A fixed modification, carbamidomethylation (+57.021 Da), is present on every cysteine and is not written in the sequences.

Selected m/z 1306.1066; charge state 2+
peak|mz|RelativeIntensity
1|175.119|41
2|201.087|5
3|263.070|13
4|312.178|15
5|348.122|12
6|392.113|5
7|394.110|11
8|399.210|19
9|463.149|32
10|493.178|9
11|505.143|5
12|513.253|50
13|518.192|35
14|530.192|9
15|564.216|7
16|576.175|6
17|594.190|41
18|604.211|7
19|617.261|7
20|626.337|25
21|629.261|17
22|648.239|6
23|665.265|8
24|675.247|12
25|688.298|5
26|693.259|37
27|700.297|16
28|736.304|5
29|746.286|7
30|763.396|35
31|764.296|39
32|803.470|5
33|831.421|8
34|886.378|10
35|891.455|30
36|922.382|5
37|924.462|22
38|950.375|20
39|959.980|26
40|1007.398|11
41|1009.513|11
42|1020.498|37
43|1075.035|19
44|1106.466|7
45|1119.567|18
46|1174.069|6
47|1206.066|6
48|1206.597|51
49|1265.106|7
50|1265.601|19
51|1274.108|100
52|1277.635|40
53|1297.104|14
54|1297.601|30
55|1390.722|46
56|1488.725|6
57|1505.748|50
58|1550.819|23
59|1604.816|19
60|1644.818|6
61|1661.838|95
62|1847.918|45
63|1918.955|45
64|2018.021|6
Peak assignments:
175.119  y1
312.178  y2
399.210  y3
513.253  y4
626.337  y5
763.396  y6
891.455  y7
1020.498  y8
1119.567  y9
1206.597  y10
1277.635  y11
1390.722  y12
1505.748  y13
1604.816  y14
1661.838  y15
831.421  y15^2+
1847.918  y16
924.462  y16^2+
1918.955  y17
959.980  y17^2+
2018.021  y18
1009.513  y18^2+
1075.035  y19^2+
1206.066  y21^2+
201.087  b2
348.122  b3
463.149  b4
594.190  b5
693.259  b6
764.296  b7
950.375  b8
1007.398  b9
1106.466  b10
1488.725  y13-17
1644.818  y15-17
1174.069  y21-64^2+
530.192  b5-64
576.175  b5-18
629.261  b6-64
675.247  b6-18
700.297  b7-64
746.286  b7-18
886.378  b8-64
665.265  a6
736.304  a7
922.382  a8
1274.108  prec-64^2+
1297.104  prec-18^2+
1297.601  prec-17^2+
263.070  internal-M[Oxidation]D
392.113  internal-EM[Oxidation]D
394.110  internal-M[Oxidation]DM
493.178  internal-M[Oxidation]DMV
Best candidate: AEM[Oxidation]DMVAWGVDLASVEQHINSHR [0.99]
Calculated mass: 2610.1955 Da; Precursor error: +1.2 ppm; Intensity explained: 91%; Bonds covered: 21 of 22; Protein: Desmoplakin (DSP, P15924); Organism: Homo sapiens; Neutral mass: 2610.199 Da

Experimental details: Sampled organism(s): Homo sapiens. The sample: material: saliva; clinical group: healthy; fraction: 3. Cleaved with trypsin. The fragments were produced by HCD.